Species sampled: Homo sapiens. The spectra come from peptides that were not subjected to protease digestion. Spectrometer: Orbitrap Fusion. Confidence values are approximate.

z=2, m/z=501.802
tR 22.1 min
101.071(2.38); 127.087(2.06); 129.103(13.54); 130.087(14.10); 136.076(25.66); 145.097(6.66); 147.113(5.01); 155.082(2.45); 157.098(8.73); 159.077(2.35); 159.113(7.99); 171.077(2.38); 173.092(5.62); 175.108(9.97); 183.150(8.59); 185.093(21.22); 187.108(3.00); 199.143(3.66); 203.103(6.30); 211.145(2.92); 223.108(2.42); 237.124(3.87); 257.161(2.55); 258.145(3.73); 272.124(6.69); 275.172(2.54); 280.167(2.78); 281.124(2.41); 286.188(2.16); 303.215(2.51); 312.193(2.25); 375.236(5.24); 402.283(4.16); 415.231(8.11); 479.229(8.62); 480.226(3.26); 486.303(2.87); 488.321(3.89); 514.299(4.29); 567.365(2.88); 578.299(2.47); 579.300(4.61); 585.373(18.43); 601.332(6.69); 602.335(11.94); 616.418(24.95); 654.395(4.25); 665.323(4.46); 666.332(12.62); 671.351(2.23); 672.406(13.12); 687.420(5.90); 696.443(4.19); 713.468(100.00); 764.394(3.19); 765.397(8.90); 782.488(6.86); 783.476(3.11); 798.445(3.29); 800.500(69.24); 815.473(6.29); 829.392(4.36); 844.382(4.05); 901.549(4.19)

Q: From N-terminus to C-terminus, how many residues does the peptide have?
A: Its length is 9 residues.

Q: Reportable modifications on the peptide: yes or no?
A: Negative.

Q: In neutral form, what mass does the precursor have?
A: 1001.589 Da, which is the difference m/z − 1.00728 multiplied by 2.

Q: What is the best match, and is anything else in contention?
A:
1. TTSPITVRK 99%

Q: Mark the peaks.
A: 129.103 y1-H2O+; 130.087 y1-NH3+; 147.113 y1+; 175.108 a2+; 183.150 internal PI-CO; 185.093 b2-H2O+; 203.103 b2+; 211.145 internal PI; 272.124 b3-H2O+; 286.188 y2-NH3+; 303.215 y2+; 312.193 internal PIT; 402.283 y3+; 486.303 y4-NH3+; 567.365 internal PITVR; 616.418 y5+; 696.443 y6-NH3+; 713.468 y6+; 782.488 y7-H2O+; 783.476 y7-NH3+; 800.500 y7+; 901.549 y8+

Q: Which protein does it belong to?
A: Serine/threonine-protein kinase LATS1 (LATS1, O95835), residues 611 to 619.

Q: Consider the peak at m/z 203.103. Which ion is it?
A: m/z 203.103 corresponds to b2+, i.e. the first 2 residues (TT), charge 1+.

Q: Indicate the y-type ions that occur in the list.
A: y1, y2, y3, y5, y6, y7 and y8.